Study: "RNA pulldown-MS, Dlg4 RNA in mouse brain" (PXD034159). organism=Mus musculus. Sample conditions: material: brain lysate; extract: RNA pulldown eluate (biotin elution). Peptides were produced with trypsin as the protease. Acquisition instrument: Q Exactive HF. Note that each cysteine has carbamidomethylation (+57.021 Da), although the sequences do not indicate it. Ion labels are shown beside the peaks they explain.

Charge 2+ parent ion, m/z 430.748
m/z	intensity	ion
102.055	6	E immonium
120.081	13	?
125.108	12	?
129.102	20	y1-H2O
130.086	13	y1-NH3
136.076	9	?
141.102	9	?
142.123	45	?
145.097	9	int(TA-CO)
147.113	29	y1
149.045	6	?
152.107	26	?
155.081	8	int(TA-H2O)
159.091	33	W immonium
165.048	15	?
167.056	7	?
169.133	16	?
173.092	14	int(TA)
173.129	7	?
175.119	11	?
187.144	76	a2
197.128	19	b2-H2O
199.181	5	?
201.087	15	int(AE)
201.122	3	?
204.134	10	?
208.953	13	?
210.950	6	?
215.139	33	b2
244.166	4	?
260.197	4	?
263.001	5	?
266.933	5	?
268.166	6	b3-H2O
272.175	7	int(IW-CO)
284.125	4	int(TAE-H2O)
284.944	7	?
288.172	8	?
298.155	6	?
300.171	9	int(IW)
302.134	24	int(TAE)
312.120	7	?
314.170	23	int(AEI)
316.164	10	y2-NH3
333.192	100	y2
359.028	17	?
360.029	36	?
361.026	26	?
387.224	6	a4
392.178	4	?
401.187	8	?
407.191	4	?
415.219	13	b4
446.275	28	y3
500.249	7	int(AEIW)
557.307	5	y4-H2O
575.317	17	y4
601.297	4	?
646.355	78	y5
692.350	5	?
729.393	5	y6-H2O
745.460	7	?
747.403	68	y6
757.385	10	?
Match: LTAEIWK
Conf.: firm, 99%
Other contenders: none
Modifications: none
Bonds covered: 6 of 6
Organism: Mus musculus
Neutral mass: 859.481 Da
Stretches of unproven order: none